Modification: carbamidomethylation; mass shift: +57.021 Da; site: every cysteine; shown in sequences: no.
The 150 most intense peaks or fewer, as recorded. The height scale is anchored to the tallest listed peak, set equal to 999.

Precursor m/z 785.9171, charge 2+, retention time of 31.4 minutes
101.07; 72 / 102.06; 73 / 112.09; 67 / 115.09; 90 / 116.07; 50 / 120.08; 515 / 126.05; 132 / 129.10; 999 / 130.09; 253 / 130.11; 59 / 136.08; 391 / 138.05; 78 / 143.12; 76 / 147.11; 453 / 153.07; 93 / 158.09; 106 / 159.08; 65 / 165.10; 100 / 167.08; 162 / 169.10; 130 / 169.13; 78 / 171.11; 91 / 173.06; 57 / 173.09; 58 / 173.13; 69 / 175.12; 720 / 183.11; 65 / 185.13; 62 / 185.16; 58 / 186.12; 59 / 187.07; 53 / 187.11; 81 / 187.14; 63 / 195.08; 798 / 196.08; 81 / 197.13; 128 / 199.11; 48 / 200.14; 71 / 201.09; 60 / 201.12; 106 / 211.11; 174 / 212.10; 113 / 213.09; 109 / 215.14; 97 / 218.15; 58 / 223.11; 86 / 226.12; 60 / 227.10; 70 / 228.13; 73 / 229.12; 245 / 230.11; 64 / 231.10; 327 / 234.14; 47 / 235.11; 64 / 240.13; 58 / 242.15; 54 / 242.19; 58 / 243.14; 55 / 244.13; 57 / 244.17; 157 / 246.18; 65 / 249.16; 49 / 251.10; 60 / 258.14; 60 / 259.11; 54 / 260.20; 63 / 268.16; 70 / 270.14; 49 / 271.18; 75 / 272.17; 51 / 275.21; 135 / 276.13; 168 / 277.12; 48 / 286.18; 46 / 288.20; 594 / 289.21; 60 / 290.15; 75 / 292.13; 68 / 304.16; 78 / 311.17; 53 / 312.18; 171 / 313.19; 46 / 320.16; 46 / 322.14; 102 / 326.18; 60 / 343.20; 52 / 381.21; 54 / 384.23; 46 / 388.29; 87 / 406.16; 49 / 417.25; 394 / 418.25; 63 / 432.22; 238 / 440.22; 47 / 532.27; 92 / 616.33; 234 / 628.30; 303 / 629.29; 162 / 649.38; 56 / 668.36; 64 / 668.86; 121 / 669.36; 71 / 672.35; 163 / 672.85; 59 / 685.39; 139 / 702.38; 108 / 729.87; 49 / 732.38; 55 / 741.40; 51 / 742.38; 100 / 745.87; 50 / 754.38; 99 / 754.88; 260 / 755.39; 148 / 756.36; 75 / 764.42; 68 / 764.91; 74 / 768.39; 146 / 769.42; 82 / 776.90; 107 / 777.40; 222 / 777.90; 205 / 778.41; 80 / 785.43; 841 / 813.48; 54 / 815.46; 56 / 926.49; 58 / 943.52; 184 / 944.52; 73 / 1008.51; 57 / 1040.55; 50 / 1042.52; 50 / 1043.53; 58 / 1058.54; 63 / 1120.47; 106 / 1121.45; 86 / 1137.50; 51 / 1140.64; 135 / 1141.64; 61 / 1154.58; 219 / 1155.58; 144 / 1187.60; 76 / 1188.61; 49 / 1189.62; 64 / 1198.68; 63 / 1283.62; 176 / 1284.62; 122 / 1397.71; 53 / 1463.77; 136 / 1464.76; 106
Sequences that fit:
- LNRQ[Deamidated]N[Deamidated]QIAVDEIR - 95%
PTMs: deamidation on Q4 and deamidation on N5; Calculated mass: 1569.8111 Da; Precursor error: +5.4 ppm; Matched intensity: 27%; From protein: Myeloperoxidase (MPO, P05164); Location: 557-569; Protein's organism: Homo sapiens; Precursor neutral mass: 1569.820 Da; Order not shown by the fragments: L1-N2, A8-V9
Peak annotations: 101.07 (imm(Q)) | 102.06 (imm(E)) | 112.09 (imm(R-17)) | 158.09 (y1-17) | 175.12 (y1) | 200.14 (a2) | 211.11 (b2-17) | 228.13 (b2) | 271.18 (y2-17) | 288.20 (y2) | 289.21 (y2 iso1) | 313.19 (int(QIA)) | 384.23 (b3) | 417.25 (y3) | 418.25 (y3 iso1) | 532.27 (y4) | 628.30 (b5) | 672.35 (y11^2+) | 672.85 (y11^2+ iso1) | 702.38 (y6) | 756.36 (b6) | 776.90 (parent-18^2+) | 777.40 (parent-17^2+) | 777.90 (parent-17^2+ iso1) | 778.41 (parent-17^2+ iso2) | 815.46 (y7) | 926.49 (y8-17) | 943.52 (y8) | 944.52 (y8 iso1) | 1058.54 (y9) | 1154.58 (b10) | 1155.58 (b10 iso1) | 1283.62 (b11) | 1284.62 (b11 iso1)

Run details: Sample organism: Homo sapiens. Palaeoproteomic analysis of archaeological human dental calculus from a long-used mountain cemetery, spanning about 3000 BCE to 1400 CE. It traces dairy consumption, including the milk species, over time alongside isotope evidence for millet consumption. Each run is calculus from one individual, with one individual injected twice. Recorded for this sample: material: dental calculus; extract: EDTA demineralization, FASP tryptic digest. Cleaved with trypsin. Run on Q Exactive HF.